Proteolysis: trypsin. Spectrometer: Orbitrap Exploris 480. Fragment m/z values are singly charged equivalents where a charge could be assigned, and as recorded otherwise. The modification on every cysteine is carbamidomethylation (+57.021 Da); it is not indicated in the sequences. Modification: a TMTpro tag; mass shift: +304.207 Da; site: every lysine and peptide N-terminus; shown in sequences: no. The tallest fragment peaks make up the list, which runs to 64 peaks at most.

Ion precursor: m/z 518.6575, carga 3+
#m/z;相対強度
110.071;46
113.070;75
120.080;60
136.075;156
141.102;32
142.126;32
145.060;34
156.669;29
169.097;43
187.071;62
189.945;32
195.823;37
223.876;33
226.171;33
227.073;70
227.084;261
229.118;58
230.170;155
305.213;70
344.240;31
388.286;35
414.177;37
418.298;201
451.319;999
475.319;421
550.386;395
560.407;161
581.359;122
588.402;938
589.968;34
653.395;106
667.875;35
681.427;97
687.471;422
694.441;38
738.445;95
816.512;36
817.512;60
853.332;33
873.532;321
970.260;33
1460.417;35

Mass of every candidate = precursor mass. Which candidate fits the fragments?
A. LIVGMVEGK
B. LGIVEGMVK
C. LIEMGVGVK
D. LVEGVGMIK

LGIVEGMVK, labeled B. Matching b and y ions: 3 for A, 10 for B, 3 for C and 2 for D.

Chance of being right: 99%
Annotated peaks:
451.319 y1
588.402 b3
687.471 b4
475.319 b2
550.386 y2
873.532 b6
418.298 b1
560.407 a3
681.427 y3
738.445 y4
305.213 intact tag
187.071 int(EG)
229.118 int(VE)
816.512 b5